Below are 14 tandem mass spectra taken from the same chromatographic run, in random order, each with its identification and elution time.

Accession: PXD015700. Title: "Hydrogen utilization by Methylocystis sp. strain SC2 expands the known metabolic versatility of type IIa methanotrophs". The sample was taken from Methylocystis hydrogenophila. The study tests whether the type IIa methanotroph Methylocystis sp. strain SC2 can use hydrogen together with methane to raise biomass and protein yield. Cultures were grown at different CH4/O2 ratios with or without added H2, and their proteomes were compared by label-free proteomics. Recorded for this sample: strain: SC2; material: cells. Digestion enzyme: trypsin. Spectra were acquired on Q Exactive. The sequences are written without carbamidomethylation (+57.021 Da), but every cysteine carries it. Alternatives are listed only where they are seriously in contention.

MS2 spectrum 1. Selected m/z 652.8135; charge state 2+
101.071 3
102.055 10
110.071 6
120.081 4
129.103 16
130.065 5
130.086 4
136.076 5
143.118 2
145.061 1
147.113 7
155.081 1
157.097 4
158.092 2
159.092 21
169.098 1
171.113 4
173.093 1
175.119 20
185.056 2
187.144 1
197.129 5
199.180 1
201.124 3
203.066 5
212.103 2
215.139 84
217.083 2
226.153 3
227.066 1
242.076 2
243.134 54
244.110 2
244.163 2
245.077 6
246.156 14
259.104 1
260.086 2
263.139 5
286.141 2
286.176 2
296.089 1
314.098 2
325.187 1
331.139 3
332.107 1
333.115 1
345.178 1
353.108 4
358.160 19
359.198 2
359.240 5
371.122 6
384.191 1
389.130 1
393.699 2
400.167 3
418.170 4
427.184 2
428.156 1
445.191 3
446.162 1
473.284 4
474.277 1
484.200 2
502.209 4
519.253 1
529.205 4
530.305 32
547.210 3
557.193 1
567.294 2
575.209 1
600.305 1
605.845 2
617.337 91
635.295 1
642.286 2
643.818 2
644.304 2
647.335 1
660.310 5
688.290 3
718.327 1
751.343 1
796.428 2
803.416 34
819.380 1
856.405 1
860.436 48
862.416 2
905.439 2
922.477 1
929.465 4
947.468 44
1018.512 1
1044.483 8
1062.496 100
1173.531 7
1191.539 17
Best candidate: LEDSGWSGNLAR - 0.99
Assignments: y1 (175.12), y2 (246.16), y3 (359.24), y4 (473.28), y5 (530.31), y6 (617.34), y7 (803.42), y8 (860.44), y9 (947.47), y10 (1062.50), y11 (1191.54), b2 (243.13), b3 (358.16), b4 (445.19), b5 (502.21), b6 (688.29), y1-NH3 (158.09), y6-NH3 (600.31), y7-NH3++ (393.70), y9-H2O (929.47), y10-H2O (1044.48), y11-H2O (1173.53), b4-H2O (427.18), b5-H2O (484.20), a2 (215.14), prec-NH3++ (644.30), internal SG (145.06), internal DS-H2O (185.06), internal DS (203.07), internal ED-CO (217.08), internal ED-H2O (227.07), internal DSG-H2O (242.08), internal GW (244.11), internal ED (245.08), internal SGN (259.10), internal DSG (260.09), internal EDS-H2O (314.10), internal SGW (331.14), internal EDS (332.11), internal EDSG (389.13), internal SGWS (418.17), imm(E) (102.06), imm(W) (159.09)
Recorded at 49.2 min

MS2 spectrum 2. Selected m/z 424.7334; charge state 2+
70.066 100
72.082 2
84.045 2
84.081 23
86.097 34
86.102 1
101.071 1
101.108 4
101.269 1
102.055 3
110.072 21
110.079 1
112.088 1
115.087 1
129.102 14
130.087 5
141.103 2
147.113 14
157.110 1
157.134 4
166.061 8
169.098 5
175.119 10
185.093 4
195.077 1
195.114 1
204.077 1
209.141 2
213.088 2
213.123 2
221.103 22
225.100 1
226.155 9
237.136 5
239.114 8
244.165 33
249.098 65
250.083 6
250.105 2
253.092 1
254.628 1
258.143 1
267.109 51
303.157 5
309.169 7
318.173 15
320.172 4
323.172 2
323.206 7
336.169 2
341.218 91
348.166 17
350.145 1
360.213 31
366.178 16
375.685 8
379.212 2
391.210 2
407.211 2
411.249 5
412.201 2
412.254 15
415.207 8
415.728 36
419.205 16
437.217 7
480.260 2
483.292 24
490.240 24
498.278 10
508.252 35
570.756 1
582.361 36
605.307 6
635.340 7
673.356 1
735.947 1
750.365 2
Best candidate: EHVAAPPK - 0.99
Assignments: y1 (147.11), y2 (244.17), y3 (341.22), y4 (412.25), y5 (483.29), y6 (582.36), y7++ (360.21), b2 (267.11), b3 (366.18), b4 (437.22), b5 (508.25), b5++ (254.63), b6 (605.31), b6++ (303.16), y1-H2O (129.10), y1-NH3 (130.09), y2-H2O (226.16), y3-H2O (323.21), b2-H2O (249.10), b3-H2O (348.17), b4-H2O (419.21), b5-H2O (490.24), a1 (102.06), a2 (239.11), a5 (480.26), prec-H2O++ (415.73), internal AP-CO (141.10), internal AP (169.10), internal PP (195.11), internal HV-CO (209.14), internal HV (237.14), internal HVAA (379.21), imm(P) (70.07), imm(V) (72.08), imm(E-H2O) (84.05), imm(K-NH3) (84.08), imm(K) (101.11), imm(H) (110.07)
Recorded at 10.7 min

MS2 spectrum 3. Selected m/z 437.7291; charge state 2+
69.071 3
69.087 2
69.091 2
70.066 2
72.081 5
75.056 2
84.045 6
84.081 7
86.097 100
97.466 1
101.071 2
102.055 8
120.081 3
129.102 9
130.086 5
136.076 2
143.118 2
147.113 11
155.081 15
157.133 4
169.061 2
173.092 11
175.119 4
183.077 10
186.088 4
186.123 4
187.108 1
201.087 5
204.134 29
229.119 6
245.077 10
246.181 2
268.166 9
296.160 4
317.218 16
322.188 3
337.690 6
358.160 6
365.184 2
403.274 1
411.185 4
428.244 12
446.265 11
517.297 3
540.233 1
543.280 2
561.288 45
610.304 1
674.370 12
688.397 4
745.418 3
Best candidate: EAIDELGK - 0.99
Assignments: y1 (147.11), y2 (204.13), y3 (317.22), y4 (446.27), y5 (561.29), y6 (674.37), y6++ (337.69), b2 (201.09), y1-H2O (129.10), y1-NH3 (130.09), y2-H2O (186.12), y2-NH3 (187.11), y5-H2O (543.28), b2-H2O (183.08), b3-H2O (296.16), b4-H2O (411.19), b5-H2O (540.23), a1 (102.06), a2 (173.09), internal ID (229.12), internal DE (245.08), internal IDE (358.16), imm(E-H2O) (84.05), imm(K-NH3) (84.08), imm(L/I) (86.10)
Recorded at 33.6 min

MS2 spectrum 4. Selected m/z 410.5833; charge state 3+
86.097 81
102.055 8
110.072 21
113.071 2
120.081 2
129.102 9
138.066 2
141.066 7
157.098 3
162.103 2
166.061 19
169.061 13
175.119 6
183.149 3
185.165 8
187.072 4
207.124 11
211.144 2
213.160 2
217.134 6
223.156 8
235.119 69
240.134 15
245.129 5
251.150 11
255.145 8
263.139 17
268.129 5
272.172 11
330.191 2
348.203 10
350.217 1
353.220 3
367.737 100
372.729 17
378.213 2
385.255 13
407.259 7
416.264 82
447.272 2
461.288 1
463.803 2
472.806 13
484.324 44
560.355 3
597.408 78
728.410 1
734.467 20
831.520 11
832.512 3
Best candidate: EGVLPHLVLPR - 0.99
Assignments: y1 (175.12), y2 (272.17), y3 (385.26), y4 (484.32), y5 (597.41), y6 (734.47), y6++ (367.74), y7 (831.52), y7++ (416.26), y8++ (472.81), b2 (187.07), y2-NH3 (255.15), b2-H2O (169.06), b3-H2O (268.13), b7-H2O (728.41), a1 (102.06), internal GV-CO (129.10), internal GV (157.10), internal LP-CO (183.15), internal VL-CO (185.17), internal PH-CO (207.12), internal LP (211.14), internal VL (213.16), internal HL-CO (223.16), internal PH (235.12), internal HL (251.15), internal LPH (348.20), internal HLV (350.22), internal VLPH (447.27), internal LPHL (461.29), internal PHLVL (560.36), imm(L/I) (86.10), imm(H) (110.07)
Recorded at 74.6 min

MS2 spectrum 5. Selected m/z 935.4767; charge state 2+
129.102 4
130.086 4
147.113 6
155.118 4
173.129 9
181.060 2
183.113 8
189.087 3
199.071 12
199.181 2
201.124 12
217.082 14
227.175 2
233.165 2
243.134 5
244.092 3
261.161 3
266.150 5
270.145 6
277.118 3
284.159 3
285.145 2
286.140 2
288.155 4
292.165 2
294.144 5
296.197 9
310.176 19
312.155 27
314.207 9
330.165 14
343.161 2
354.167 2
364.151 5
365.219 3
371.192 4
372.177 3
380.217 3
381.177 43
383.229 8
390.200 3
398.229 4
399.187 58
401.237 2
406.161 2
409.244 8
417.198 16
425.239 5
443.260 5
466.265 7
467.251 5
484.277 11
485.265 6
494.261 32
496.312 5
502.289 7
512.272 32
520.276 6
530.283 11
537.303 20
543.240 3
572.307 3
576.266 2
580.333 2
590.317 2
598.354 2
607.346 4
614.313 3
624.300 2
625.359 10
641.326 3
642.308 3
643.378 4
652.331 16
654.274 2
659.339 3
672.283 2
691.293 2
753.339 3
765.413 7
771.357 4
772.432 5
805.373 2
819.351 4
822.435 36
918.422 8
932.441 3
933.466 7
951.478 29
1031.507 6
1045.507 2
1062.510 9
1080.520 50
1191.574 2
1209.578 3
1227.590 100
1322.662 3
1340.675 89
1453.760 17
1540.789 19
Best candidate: ESLSILFEEGLDQVYK - 0.99
Assignments: y1 (147.11), y2 (310.18), y3 (409.24), y4 (537.30), y5 (652.33), y6 (765.41), y7 (822.44), y8 (951.48), y9 (1080.52), y10 (1227.59), y11 (1340.68), y12 (1453.76), y13 (1540.79), b2 (217.08), b3 (330.17), b4 (417.20), b5 (530.28), y1-H2O (129.10), y1-NH3 (130.09), y2-H2O (292.17), y4-NH3 (520.28), y8-H2O (933.47), y9-H2O (1062.51), y10-H2O (1209.58), y11-H2O (1322.66), b2-H2O (199.07), b3-H2O (312.16), b4-H2O (399.19), b5-H2O (512.27), b6-H2O (625.36), b7-H2O (772.43), a2 (189.09), a5 (502.29), internal SL-CO (173.13), internal SL-H2O (183.11), internal IL-CO (199.18), internal SL (201.12), internal IL (227.18), internal LF-CO (233.17), internal DQ (244.09), internal LF (261.16), internal SLS-H2O (270.15), internal FE (277.12), internal GLD (286.14), internal SLS (288.16), internal LSI-H2O (296.20), internal LSI (314.21), internal DQV (343.16), internal LFE (390.20), internal SLSI (401.24), internal FEE (406.16)
Recorded at 112.9 min

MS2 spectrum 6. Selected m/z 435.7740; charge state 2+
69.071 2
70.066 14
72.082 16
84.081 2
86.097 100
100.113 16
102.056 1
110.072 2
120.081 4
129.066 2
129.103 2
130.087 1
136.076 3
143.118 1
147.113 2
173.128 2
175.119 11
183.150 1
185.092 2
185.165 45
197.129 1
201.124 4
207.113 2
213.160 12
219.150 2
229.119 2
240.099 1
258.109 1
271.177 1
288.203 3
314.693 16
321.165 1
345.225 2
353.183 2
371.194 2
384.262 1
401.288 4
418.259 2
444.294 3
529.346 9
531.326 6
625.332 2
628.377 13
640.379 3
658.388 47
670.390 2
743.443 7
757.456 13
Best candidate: IVEQLIR - 0.99
Assignments: y1 (175.12), y2 (288.20), y3 (401.29), y4 (529.35), y5 (658.39), y6 (757.46), b2 (213.16), y2-NH3 (271.18), y3-NH3 (384.26), y5-H2O (640.38), a2 (185.17), internal VE-CO (201.12), internal VE (229.12), internal EQ-H2O (240.10), internal EQ (258.11), internal EQL-H2O (353.18), internal EQL (371.19), imm(V) (72.08), imm(L/I) (86.10), imm(E) (102.06)
Recorded at 47.6 min

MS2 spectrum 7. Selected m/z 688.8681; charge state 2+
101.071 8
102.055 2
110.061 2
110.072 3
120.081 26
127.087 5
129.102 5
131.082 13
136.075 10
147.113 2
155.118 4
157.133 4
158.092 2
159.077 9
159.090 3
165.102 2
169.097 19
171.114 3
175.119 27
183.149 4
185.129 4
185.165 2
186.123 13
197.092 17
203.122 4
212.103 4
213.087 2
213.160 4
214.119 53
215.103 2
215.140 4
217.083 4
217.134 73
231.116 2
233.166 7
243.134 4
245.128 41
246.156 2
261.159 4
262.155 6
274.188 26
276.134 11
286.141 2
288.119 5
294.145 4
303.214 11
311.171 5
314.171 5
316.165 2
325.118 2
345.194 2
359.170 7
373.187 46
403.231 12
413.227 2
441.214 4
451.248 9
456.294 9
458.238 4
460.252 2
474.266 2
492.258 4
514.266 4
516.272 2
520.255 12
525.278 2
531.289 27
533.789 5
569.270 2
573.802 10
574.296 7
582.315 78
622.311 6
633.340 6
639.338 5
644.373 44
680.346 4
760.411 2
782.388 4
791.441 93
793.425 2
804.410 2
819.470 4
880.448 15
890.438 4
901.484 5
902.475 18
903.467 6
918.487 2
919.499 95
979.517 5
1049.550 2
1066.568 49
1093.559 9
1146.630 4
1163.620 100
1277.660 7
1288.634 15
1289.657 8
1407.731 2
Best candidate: VNPFQFLQEVR - 0.99
Assignments: y1 (175.12), y2 (274.19), y3 (403.23), y4 (531.29), y5 (644.37), y6 (791.44), y7 (919.50), y7++ (460.25), y8 (1066.57), y8++ (533.79), y9 (1163.62), y9++ (582.32), y10 (1277.66), y10++ (639.34), b2 (214.12), b3 (311.17), b4 (458.24), y1-NH3 (158.09), y4-NH3 (514.27), y7-H2O (901.48), y7-NH3 (902.48), y7-H2O++ (451.25), y8-NH3 (1049.55), y8-NH3++ (525.28), y9-NH3++ (573.80), b2-NH3 (197.09), b3-NH3 (294.15), b4-NH3 (441.21), b5-NH3 (569.27), a2 (186.12), internal NP (212.10), internal PF-CO (217.13), internal FL-CO (233.17), internal PF (245.13), internal FL (261.16), internal FQ (276.13), internal NPF (359.17), internal PFQ (373.19), internal PFQF (520.26), internal PFQFL (633.34), imm(Q) (101.07), imm(E) (102.06), imm(F) (120.08)
Recorded at 105.4 min

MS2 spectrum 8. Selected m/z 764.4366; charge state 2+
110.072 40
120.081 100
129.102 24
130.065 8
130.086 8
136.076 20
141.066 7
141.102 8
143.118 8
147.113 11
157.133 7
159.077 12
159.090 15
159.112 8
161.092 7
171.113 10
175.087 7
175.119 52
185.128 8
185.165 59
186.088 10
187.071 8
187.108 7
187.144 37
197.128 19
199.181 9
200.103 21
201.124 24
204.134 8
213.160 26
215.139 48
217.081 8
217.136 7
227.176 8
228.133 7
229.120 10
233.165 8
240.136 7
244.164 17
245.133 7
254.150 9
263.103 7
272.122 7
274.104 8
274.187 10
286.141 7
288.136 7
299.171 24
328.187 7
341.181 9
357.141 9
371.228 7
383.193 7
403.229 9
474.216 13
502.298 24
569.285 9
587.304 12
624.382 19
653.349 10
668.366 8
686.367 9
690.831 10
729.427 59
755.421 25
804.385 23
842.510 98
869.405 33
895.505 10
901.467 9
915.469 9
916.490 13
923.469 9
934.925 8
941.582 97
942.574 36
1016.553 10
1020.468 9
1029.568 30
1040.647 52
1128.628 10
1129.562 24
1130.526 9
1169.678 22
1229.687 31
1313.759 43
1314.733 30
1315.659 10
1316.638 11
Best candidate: LTGSEVVINIVEVR - 0.99
Assignments: y1 (175.12), y2 (274.19), y3 (403.23), y4 (502.30), y6 (729.43), y7 (842.51), y8 (941.58), y9 (1040.65), y10 (1169.68), y12 (1313.76), b2 (215.14), b6 (587.30), b7 (686.37), b2-H2O (197.13), b3-H2O (254.15), b4-H2O (341.18), b7-H2O (668.37), a2 (187.14), a3 (244.16), internal TG-H2O (141.07), internal TG (159.08), internal VI-CO (185.17), internal EV-CO (201.12), internal VI (213.16), internal SE (217.08), internal IN (228.13), internal EV (229.12), internal GSE (274.10), internal EVV (328.19)
Recorded at 118.7 min

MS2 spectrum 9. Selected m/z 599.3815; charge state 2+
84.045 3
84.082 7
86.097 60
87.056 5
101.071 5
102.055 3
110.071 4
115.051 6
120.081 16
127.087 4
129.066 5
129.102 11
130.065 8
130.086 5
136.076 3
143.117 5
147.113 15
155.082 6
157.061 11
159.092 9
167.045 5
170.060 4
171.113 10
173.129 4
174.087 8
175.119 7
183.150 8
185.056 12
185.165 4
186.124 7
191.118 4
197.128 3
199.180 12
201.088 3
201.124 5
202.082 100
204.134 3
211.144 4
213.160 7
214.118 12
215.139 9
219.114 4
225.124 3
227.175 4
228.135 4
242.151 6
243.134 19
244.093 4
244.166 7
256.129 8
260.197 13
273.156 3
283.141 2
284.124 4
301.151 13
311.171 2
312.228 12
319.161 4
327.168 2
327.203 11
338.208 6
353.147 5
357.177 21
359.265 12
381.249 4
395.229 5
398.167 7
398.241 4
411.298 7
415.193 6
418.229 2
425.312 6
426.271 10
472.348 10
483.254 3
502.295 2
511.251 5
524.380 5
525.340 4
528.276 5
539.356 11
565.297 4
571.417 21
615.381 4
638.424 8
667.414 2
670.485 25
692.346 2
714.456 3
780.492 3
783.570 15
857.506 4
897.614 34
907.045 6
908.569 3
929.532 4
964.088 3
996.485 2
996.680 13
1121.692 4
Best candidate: SNVNLVVIVLK - 0.99
Assignments: y1 (147.11), y2 (260.20), y3 (359.27), y4 (472.35), y5 (571.42), y6 (670.49), y7 (783.57), y8 (897.61), y9 (996.68), b2 (202.08), b3 (301.15), b4 (415.19), b5 (528.28), y1-H2O (129.10), y1-NH3 (130.09), b2-NH3 (185.06), b3-H2O (283.14), b3-NH3 (284.12), b4-NH3 (398.17), b5-NH3 (511.25), a2 (174.09), a3 (273.16), internal LV-CO (185.17), internal NV-CO (186.12), internal LV (213.16), internal NV (214.12), internal NL (228.14), internal LVV (312.23), internal VNL (327.20), internal VVIV (411.30), internal LVVI (425.31), internal VNLV (426.27), imm(K-NH3) (84.08), imm(L/I) (86.10), imm(N) (87.06)
Recorded at 93.1 min

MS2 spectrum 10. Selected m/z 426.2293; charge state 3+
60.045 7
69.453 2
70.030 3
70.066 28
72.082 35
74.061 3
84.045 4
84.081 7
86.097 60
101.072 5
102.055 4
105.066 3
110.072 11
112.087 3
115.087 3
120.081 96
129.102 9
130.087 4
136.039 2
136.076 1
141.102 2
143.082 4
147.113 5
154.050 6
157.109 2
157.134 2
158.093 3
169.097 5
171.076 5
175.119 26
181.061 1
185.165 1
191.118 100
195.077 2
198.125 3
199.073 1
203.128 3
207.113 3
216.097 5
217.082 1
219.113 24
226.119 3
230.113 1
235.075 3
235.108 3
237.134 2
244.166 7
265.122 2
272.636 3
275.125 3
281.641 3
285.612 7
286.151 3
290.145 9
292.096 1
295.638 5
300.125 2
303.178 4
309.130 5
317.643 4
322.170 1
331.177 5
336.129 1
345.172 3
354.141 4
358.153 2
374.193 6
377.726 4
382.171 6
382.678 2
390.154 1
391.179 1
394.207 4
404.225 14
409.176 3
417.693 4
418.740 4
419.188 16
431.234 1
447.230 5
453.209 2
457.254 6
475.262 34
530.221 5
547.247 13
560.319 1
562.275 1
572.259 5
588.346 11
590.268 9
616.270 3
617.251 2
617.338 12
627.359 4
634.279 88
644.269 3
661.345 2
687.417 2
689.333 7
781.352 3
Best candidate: VHHSEVIATQR - 0.99
Assignments: y1 (175.12), y2 (303.18), y3 (404.23), y4 (475.26), y5 (588.35), y6 (687.42), b2 (237.13), b3 (374.19), b5 (590.27), b5++ (295.64), b6 (689.33), b6++ (345.17), y1-H2O (157.11), y1-NH3 (158.09), y2-NH3 (286.15), y4-H2O (457.25), b5-H2O (572.26), a5 (562.28), a6 (661.35), internal HSE-H2O (336.13), internal HSE (354.14), internal HSEV (453.21), imm(S) (60.05), imm(V) (72.08), imm(T) (74.06), imm(E-H2O) (84.05), imm(L/I) (86.10), imm(Q) (101.07), imm(E) (102.06), imm(H) (110.07), imm(R-NH3) (112.09)
Recorded at 12.9 min

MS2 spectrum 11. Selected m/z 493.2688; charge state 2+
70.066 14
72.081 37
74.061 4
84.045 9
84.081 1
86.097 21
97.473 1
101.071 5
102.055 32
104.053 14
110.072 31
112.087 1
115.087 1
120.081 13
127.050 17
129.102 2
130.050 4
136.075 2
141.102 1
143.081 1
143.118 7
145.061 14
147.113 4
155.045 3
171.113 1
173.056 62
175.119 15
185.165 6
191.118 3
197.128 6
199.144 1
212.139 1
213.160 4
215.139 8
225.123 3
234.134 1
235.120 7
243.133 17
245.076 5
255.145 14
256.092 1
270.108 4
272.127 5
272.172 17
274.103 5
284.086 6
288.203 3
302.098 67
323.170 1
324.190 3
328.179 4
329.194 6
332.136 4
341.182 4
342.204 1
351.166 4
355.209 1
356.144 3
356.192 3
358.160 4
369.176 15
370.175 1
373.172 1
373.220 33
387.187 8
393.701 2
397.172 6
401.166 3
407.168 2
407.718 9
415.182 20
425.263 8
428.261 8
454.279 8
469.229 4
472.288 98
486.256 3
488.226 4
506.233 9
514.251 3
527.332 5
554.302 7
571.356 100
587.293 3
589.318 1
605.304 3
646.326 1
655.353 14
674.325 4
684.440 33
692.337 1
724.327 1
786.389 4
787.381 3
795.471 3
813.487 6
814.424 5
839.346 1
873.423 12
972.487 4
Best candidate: GDELVVTPR - 0.99
Assignments: y1 (175.12), y2 (272.17), y3 (373.22), y4 (472.29), y5 (571.36), y6 (684.44), y7 (813.49), b2 (173.06), b3 (302.10), b4 (415.18), b5 (514.25), y2-NH3 (255.15), y3-H2O (355.21), y3-NH3 (356.19), y4-H2O (454.28), y7-H2O (795.47), b2-H2O (155.05), b3-H2O (284.09), b4-H2O (397.17), a2 (145.06), a3 (274.10), a4 (387.19), a5 (486.26), internal LV-CO (185.17), internal VV (199.14), internal LV (213.16), internal EL-CO (215.14), internal EL-H2O (225.12), internal EL (243.13), internal DE (245.08), internal ELV-H2O (324.19), internal ELV (342.20), internal DEL (358.16), imm(P) (70.07), imm(V) (72.08), imm(T) (74.06), imm(E-H2O) (84.05), imm(L/I) (86.10), imm(E) (102.06), imm(R-NH3) (112.09)
Recorded at 41.6 min

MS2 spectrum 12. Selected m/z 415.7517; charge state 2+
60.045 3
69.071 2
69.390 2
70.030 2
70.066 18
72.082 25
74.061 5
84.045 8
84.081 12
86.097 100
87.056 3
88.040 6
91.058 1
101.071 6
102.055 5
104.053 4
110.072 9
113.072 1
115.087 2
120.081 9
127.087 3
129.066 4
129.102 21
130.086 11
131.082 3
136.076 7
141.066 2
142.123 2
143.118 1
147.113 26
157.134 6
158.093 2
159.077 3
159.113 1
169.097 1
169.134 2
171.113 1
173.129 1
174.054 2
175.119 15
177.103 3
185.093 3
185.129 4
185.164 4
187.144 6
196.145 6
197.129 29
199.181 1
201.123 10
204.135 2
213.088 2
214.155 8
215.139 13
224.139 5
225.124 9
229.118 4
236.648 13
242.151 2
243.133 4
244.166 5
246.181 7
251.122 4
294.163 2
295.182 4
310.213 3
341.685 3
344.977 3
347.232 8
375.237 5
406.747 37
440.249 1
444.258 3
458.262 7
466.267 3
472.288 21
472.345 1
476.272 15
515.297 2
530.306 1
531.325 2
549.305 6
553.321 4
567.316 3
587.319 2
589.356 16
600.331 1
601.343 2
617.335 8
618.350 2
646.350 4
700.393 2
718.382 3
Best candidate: QLIETVK - 0.95
Assignments: y1 (147.11), y2 (246.18), y3 (347.23), y4 (476.27), y5 (589.36), y5++ (295.18), b2 (242.15), y1-H2O (129.10), y1-NH3 (130.09), y4-H2O (458.26), b2-H2O (224.14), b2-NH3 (225.12), b4-H2O (466.27), b5-H2O (567.32), a1 (101.07), a2 (214.16), prec-H2O++ (406.75), internal TV-CO (173.13), internal TV (201.12), internal IE-CO (215.14), internal IE (243.13), imm(V) (72.08), imm(T) (74.06), imm(E-H2O) (84.05), imm(K-NH3) (84.08), imm(L/I) (86.10), imm(E) (102.06)
Recorded at 34.8 min

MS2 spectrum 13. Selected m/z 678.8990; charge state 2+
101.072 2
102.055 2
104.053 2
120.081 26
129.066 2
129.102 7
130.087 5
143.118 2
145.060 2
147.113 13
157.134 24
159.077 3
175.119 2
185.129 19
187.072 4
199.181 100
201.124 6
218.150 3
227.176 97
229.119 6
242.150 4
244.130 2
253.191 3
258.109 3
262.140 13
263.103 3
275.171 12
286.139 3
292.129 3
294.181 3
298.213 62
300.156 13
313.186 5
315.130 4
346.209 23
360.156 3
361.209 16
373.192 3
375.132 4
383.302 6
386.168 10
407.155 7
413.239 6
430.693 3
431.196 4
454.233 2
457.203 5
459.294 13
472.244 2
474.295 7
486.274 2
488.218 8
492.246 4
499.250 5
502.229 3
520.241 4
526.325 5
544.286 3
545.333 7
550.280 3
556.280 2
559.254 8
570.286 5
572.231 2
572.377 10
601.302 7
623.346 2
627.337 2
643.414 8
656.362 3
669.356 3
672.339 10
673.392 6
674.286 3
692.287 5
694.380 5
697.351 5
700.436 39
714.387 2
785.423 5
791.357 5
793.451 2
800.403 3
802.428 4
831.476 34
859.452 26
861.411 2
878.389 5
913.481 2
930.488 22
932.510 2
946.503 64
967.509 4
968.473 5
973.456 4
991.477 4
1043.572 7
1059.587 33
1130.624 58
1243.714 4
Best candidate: LLALDMGALIAGAK - 0.99
Assignments: y1 (147.11), y2 (218.15), y3 (275.17), y4 (346.21), y5 (459.29), y6 (572.38), y7 (643.41), y8 (700.44), y9 (831.48), y10 (946.50), y11 (1059.59), y12 (1130.62), y13 (1243.71), b2 (227.18), b3 (298.21), b5 (526.33), b7 (714.39), b8 (785.42), y1-H2O (129.10), y1-NH3 (130.09), y2-NH3 (201.12), a2 (199.18), internal GA-CO (101.07), internal GA (129.07), internal LA-CO (157.13), internal LA (185.13), internal LD (229.12), internal GAL (242.15), internal ALD (300.16), internal IAGA (313.19), internal LDM (360.16), internal MGAL (373.19), internal DMGA (375.13), internal LALD (413.24), internal ALDM (431.20), imm(M) (104.05)
Recorded at 106.0 min

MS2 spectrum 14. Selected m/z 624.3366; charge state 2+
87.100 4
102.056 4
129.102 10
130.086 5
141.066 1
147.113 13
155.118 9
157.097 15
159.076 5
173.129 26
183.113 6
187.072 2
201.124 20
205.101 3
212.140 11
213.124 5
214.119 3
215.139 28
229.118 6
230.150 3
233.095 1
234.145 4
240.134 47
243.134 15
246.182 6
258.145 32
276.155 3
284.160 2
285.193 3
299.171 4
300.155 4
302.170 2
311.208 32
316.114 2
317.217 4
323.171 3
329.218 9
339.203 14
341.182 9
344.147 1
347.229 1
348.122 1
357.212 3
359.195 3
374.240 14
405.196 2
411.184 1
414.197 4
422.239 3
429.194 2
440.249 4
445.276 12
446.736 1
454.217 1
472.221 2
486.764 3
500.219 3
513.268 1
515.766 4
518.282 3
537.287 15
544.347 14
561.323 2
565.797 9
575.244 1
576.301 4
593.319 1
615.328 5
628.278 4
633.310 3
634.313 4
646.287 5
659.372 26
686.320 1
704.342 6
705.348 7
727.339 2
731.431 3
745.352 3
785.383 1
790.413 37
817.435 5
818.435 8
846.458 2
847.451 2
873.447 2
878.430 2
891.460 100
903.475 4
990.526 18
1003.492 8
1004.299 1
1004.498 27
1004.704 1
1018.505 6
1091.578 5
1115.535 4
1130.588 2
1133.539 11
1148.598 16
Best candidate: VGTVTMDVAGAVK - 0.99
Assignments: y1 (147.11), y2 (246.18), y3 (317.22), y4 (374.24), y5 (445.28), y6 (544.35), y7 (659.37), y8 (790.41), y9 (891.46), y10 (990.53), y11 (1091.58), y12 (1148.60), b2 (157.10), b3 (258.15), b4 (357.21), y1-NH3 (130.09), y9-H2O (873.45), y10-H2O++ (486.76), y11-H2O++ (537.29), y12-H2O (1130.59), y12-H2O++ (565.80), b3-H2O (240.13), b4-H2O (339.20), b5-H2O (440.25), b7-H2O (686.32), b8-H2O (785.38), a2 (129.10), a3 (230.15), a4 (329.22), prec-H2O++ (615.33), internal GT-H2O (141.07), internal GT (159.08), internal TV-CO (173.13), internal TV-H2O (183.11), internal TV (201.12), internal TM-CO (205.10), internal TM (233.10), internal TVT-H2O (284.16), internal VAGA (299.17), internal TVT (302.17), internal TMD (348.12), internal GTVT (359.20)
Apparently also in the isolation window: LEGELADLEEK, charge 2, m/z 623.31; its peaks: b2 (243.13), y2 (276.16), b3 (300.16), y3 (405.20), y4 (518.28), y5 (633.31), y6 (704.34), y7 (817.44), y9 (1003.49)
Recorded at 55.4 min